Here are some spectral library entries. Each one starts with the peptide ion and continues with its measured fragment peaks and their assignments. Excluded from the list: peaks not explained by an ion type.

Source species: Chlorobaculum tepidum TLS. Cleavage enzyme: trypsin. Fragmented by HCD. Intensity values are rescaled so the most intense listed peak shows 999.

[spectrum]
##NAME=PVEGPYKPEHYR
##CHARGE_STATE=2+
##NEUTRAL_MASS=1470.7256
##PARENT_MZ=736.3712
"m/z","INTENSITY","label"
"197.128","341","b2"
"229.119","39","VE internal"
"233.128","98","PY-CO internal"
"261.124","65","PY internal"
"292.165","59","YK internal"
"318.146","67","GPY internal"
"321.158","48","y2-NH3"
"326.171","154","b3"
"338.183","45","y2"
"383.194","61","b4"
"389.221","41","PYK internal"
"415.220","43","y6++"
"475.242","121","y3"
"527.226","46","PEHY internal"
"545.277","86","y8++"
"573.789","247","y9++"
"615.311","39","PYKPE internal"
"629.302","99","y10-H2O++"
"638.310","249","y10++"
"684.310","79","y5-NH3"
"687.845","156","y11++"
"701.337","999","y5"
"727.360","122","prec-H2O++"
"829.433","210","y6"
"992.497","111","y7"
"1089.548","314","y8"
"1129.541","52","y9-NH3"
"1146.568","599","y9"
"1257.606","65","y10-H2O"
"1275.612","435","y10"
"1374.683","62","y11"
Estimated confidence: very strong

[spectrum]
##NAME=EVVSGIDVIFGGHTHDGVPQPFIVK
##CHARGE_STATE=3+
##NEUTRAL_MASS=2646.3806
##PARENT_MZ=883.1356
"m/z","INTENSITY","label"
"187.108","141","VS internal"
"201.123","999","a2"
"211.108","170","b2-H2O"
"215.103","68","DV internal"
"217.134","124","PF-CO internal"
"226.119","328","PQ internal"
"229.118","630","b2"
"245.129","250","PF internal"
"246.181","145","y2"
"258.145","52","SGI internal"
"286.140","108","GID internal"
"310.176","124","b3-H2O"
"328.187","176","b3"
"358.213","247","PFI internal"
"359.266","117","y3"
"373.173","217","SGID internal"
"385.210","71","GIDV internal"
"454.231","138","b5-H2O"
"457.281","62","PFIV internal"
"470.242","85","PQPF internal"
"472.241","188","b5"
"583.326","72","PQPFI internal"
"585.325","55","b6"
"603.388","347","y5"
"828.500","346","y7"
"868.452","57","y16++"
"868.958","88","y16++ M+1"
"924.991","58","y17++"
"925.496","114","y17++ M+1"
"984.590","69","y9"
"1099.620","74","y10"
Estimated confidence: very strong

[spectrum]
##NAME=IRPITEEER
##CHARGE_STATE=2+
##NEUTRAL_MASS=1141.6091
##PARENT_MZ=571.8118
"m/z","INTENSITY","label"
"183.149","47","PI-CO internal"
"211.144","90","PI internal"
"231.097","24","TE internal"
"253.166","519","b2-NH3"
"270.192","222","b2"
"287.135","25","y2-NH3"
"304.162","349","y2"
"433.204","80","y3"
"437.219","71","y7++"
"452.332","22","a4"
"480.328","27","b4"
"506.756","53","y8-NH3++"
"515.271","59","y8++"
"562.248","20","y4"
"562.807","29","prec-H2O++"
"563.303","39","prec-NH3++"
"663.294","94","y5"
"682.422","28","a6"
"710.418","97","b6"
"776.378","32","y6"
"811.468","112","a7"
"839.461","274","b7"
"855.418","30","y7-H2O"
"856.404","34","y7-NH3"
"873.430","999","y7"
"940.508","100","a8"
"968.502","154","b8"
"1012.504","23","y8-NH3"
Estimated confidence: very strong

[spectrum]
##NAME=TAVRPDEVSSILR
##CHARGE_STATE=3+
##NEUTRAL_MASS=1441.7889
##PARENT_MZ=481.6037
"m/z","INTENSITY","label"
"185.092","54","PD-CO internal"
"201.123","68","SI internal"
"213.087","113","PD internal"
"256.176","102","VR internal"
"271.176","166","y2-NH3"
"288.203","132","y2"
"385.197","66","b7++"
"401.287","133","y3"
"428.261","74","b4"
"468.257","207","VRPD internal"
"488.319","397","y4"
"557.341","72","y5-H2O"
"575.351","999","y5"
"586.325","112","y10++"
"635.859","900","y11++"
"640.341","435","b6"
"671.378","346","y12++"
"674.420","158","y6"
"741.388","199","a7"
"751.379","82","b7-H2O"
"769.383","752","b7"
"803.464","75","y7"
"868.453","98","b8"
"1015.542","304","y9"
Estimated confidence: very strong